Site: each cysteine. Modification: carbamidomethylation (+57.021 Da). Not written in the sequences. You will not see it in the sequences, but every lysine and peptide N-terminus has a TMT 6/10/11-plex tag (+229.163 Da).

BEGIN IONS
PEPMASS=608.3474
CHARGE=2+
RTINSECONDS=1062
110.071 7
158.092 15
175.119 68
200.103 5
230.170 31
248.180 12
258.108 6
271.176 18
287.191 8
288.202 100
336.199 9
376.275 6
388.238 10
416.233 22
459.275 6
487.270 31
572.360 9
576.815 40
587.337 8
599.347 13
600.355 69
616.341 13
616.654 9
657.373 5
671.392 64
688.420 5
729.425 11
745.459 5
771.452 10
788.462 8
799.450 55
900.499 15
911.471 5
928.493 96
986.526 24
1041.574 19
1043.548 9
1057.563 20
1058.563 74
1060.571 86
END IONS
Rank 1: GEALAQELR
Estimated confidence: 99%
Formula: C49[13C]4H91N14[15N]O17 | Calculated monoisotopic mass: 1214.6822 Da | Species: Chaetomium thermophilum | Measured neutral mass: 1214.680 Da
Marked peaks:
288.202,y2
928.493,b7
600.355,b4
175.119,y1
671.392,b5
799.450,b6
230.170,intact tag
487.270,b3
416.233,b2
1041.574,b8
271.176,y2-NH3
900.499,a7
158.092,y1-NH3
599.347,precursor-H2O 2+
616.341,y5
729.425,y6
771.452,a6
388.238,a2
572.360,a4
287.191,b1
459.275,a3
258.108,int QE
200.103,int AQ
911.471,b7-NH3

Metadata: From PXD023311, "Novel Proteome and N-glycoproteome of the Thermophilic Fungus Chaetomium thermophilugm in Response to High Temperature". Organism(s): Thermochaetoides thermophila. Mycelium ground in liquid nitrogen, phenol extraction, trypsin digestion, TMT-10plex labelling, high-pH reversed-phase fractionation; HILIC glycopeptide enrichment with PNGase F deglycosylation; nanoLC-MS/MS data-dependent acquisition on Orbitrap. Sample details: strain: CGMCC 3.17990; material: mycelium; medium: CCM medium; time: 3 days growth; temperature: 30, 50 and 55 °C mixed in one TMT set; fraction: 9. The protease used was trypsin. Spectra were acquired by HCD fragmentation; the instrument was Q Exactive Plus.